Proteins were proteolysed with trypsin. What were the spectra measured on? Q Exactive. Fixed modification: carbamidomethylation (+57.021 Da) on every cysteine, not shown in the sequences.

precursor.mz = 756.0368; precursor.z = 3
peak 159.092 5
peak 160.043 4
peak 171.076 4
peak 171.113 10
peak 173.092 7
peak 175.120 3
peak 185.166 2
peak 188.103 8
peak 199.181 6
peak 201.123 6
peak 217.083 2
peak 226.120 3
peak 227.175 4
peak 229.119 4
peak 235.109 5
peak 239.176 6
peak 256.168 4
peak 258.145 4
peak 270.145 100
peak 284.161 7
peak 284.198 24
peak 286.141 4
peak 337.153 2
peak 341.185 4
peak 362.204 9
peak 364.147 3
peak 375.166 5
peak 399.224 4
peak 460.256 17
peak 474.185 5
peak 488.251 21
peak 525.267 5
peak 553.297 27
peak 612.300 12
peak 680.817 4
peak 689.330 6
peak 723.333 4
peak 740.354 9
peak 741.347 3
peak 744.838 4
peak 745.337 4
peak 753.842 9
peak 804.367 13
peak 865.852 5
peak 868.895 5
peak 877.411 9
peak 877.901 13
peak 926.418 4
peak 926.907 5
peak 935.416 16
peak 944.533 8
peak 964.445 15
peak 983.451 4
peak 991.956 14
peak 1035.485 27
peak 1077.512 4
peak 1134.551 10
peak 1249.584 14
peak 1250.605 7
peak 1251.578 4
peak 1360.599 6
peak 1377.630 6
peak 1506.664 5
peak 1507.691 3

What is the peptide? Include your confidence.
LGILDFTEQDVASHQSYSQK
Conf.: secure

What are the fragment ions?
b2: 171.11
y3-NH3^2+: 173.09
IL-CO internal: 199.18
LD-CO internal: 201.12
IL internal: 227.18
LD internal: 229.12
y2-NH3: 258.15
b3: 284.20
DVA internal: 286.14
y3: 362.20
DFT internal: 364.15
GILD internal: 399.22
TEQD internal: 474.19
y4: 525.27
y5: 612.30
y12-NH3^2+: 680.82
y12^2+: 689.33
y6-NH3: 723.33
y6: 740.35
y13-H2O^2+: 744.84
y13-NH3^2+: 745.34
y13^2+: 753.84
y14^2+: 804.37
y15-H2O^2+: 868.90
y7: 877.41
y15^2+: 877.90
y16-H2O^2+: 926.42
y16-NH3^2+: 926.91
y16^2+: 935.42
y8: 964.45
y17-NH3^2+: 983.45
y17^2+: 991.96
y9: 1035.49
y10: 1134.55
y11: 1249.58
y12-NH3: 1360.60
y12: 1377.63
y13: 1506.66